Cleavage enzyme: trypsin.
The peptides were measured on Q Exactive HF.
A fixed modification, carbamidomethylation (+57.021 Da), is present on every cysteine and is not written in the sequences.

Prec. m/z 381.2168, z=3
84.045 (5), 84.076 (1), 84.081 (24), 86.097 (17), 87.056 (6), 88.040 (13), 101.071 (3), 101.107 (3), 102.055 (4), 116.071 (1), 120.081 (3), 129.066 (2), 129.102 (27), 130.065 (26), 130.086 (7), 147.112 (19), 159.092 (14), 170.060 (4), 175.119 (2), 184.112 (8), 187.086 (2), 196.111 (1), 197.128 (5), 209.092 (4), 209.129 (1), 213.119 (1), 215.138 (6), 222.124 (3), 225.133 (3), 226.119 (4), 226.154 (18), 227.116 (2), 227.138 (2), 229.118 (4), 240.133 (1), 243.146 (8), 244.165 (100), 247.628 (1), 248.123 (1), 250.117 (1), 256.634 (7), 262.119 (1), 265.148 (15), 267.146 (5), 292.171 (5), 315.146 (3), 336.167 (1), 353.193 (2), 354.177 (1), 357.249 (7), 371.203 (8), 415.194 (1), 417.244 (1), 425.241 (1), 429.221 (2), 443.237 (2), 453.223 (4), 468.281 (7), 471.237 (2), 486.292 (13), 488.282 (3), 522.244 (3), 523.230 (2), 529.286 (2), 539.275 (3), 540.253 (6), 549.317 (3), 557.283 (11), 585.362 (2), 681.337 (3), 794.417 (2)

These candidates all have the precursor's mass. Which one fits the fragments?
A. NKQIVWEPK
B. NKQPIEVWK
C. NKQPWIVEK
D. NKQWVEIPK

(D)
Match counts for b and y ions: 4 for A, 3 for B, 3 for C and 8 for D.

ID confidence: 99%
Fragment matches: immonium E-H2O at 84.045 | immonium K-NH3 at 84.081 | immonium L/I at 86.097 | a1 at 87.056 | immonium Q at 101.071 | immonium K at 101.107 | immonium E at 102.055 | y1-H2O at 129.102 | y1-NH3 at 130.086 | y1 at 147.112 | immonium W at 159.092 | b2-H2O at 225.133 | b2-NH3 at 226.119 | y2-H2O at 226.154 | y2-NH3 at 227.138 | internal VE at 229.118 | b2 at 243.146 | y2 at 244.165 | internal QW at 315.146 | b3-H2O at 353.193 | b3-NH3 at 354.177 | y3 at 357.249 | b3 at 371.203 | internal WVE at 415.194 | internal KQW at 443.237 | y4-H2O at 468.281 | y4 at 486.292 | a4 at 529.286 | b4-H2O at 539.275 | b4-NH3 at 540.253 | b4 at 557.283 | y5 at 585.362